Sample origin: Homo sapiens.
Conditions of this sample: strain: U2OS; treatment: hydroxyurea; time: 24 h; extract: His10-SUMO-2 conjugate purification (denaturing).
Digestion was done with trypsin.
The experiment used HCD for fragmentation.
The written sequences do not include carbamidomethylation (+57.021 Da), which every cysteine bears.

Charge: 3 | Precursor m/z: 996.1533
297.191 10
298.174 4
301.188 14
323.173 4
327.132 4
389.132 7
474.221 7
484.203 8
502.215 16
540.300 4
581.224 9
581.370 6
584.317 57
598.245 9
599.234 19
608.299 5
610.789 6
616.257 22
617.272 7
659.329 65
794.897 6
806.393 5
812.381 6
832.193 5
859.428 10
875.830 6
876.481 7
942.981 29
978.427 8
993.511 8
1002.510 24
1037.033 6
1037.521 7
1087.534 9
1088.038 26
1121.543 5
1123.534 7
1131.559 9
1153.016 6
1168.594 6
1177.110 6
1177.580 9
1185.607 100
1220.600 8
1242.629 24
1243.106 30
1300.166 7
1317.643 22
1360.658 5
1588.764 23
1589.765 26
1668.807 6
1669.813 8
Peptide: GTDDLNPVTSTPAKPSSPPPEFSFNTPGK with an M+1 precursor (confidence 90%)
Modifications: none | Cleavages seen: 12 of 28 | Protein match: Zinc transporter 6 (SLC30A6, Q6NXT4) | Species: Homo sapiens | Precursor neutral mass: 2985.438 Da (M+1 peak)
Assigned peaks:
* 297.191 = internal PAK
* 301.188 = y_3
* 323.173 = y_6-H2O^2
* 389.132 = b_4
* 474.221 = a_5
* 484.203 = b_5-H2O
* 502.215 = b_5
* 598.245 = b_6-H2O
* 599.234 = b_6-NH3
* 616.257 = b_6
* 659.329 = y_12^2
* 794.897 = y_15^2
* 812.381 = b_8
* 942.981 = y_18^2
* 993.511 = y_19^2
* 1037.033 = y_20^2
* 1087.534 = y_21^2
* 1088.038 = y_21^2 13C
* 1123.534 = y_10
* 1177.110 = y_23-NH3^2
* 1185.607 = y_23^2
* 1220.600 = y_11
* 1242.629 = y_24^2
* 1317.643 = y_12
* 1588.764 = y_15
* 1589.765 = y_15 13C
* 1668.807 = b_17
* 1669.813 = b_17 13C